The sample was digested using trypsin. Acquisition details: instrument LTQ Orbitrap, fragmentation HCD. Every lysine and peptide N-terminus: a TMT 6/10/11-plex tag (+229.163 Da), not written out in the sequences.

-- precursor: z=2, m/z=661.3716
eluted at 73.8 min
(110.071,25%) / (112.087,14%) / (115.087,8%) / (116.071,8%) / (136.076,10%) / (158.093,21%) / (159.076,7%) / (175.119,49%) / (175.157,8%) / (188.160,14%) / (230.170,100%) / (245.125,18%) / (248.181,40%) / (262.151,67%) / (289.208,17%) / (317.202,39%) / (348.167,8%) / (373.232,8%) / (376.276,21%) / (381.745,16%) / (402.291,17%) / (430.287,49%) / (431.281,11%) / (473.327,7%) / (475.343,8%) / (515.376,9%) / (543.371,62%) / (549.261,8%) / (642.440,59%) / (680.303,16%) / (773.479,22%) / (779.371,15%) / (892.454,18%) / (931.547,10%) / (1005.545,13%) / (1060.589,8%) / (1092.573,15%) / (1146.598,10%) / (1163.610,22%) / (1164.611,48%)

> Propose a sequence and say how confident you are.
SLLVMTGESR
Reliability: 99%
Could also be: none

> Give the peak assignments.
175.12 y1, 262.15 y2, 549.26 y5, 680.30 y6, 779.37 y7, 892.45 y8, 1005.55 y9, 317.20 b1, 430.29 b2, 543.37 b3, 642.44 b4, 773.48 b5, 931.55 b7, 1060.59 b8, 158.09 y1-NH3, 245.13 y2-NH3, 289.21 a1, 402.29 a2, 515.38 a3, 159.08 TG internal, 112.09 imm. R-NH3, 230.17 cleaved tag

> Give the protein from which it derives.
tRNA (carboxymethyluridine(34)-5-O)-methyltransferase ALKBH8 (ALKBH8, Q96BT7), residues 278 to 287.

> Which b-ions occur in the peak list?
b1, b2, b3, b4, b5, b7 and b8.

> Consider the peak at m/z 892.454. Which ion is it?
m/z 892.454 is identified as y8, representing the last 8 residues (LVMTGESR), charge 1+.

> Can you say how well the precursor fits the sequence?
The expected m/z is 661.3710, making the error +0.9 ppm.